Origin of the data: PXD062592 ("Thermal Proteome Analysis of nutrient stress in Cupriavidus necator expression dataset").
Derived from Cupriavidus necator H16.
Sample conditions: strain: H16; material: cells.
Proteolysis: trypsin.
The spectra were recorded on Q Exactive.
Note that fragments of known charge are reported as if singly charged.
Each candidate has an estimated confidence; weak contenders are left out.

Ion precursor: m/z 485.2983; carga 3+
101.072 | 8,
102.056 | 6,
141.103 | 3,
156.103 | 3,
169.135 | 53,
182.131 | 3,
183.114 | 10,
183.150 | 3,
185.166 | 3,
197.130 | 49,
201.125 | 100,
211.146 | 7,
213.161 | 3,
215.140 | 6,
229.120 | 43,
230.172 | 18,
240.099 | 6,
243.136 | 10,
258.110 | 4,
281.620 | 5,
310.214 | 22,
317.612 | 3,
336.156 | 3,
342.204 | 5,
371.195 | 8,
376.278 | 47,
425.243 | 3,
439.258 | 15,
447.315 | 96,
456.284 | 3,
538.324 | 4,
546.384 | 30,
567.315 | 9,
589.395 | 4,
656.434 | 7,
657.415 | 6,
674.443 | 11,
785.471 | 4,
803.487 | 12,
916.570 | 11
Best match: DLLPVLEQVAK[TMT6plex], secure, 99%
Formula: C64[13C]4H117N14[15N]O19
Monoisotopic mass: 1452.8755 Da
Intensity explained: 94%
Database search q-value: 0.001
Organism: Cupriavidus necator
Order taken from the database: D1-L2
Peak labels: 201.125 = a2; 447.315 = y2; 169.135 = int PV-CO; 197.130 = int PV; 376.278 = y1; 229.120 = b2; 546.384 = y3; 310.214 = int LPV; 230.172 = tag ion; 439.258 = b4; 803.487 = y5; 674.443 = y4; 916.570 = y6; 243.136 = int LE; 567.315 = int PVLEQ; 101.072 = Q immonium; 371.195 = int LEQ; 656.434 = y4-H2O; 211.146 = int LP; 657.415 = y4-NH3; 102.056 = E immonium; 240.099 = int EQ-H2O; 215.140 = int LE-CO; 342.204 = b3; 785.471 = y5-H2O; 258.110 = int EQ; 538.324 = b5; 185.166 = int VL-CO; 183.150 = int LP-CO; 213.161 = int VL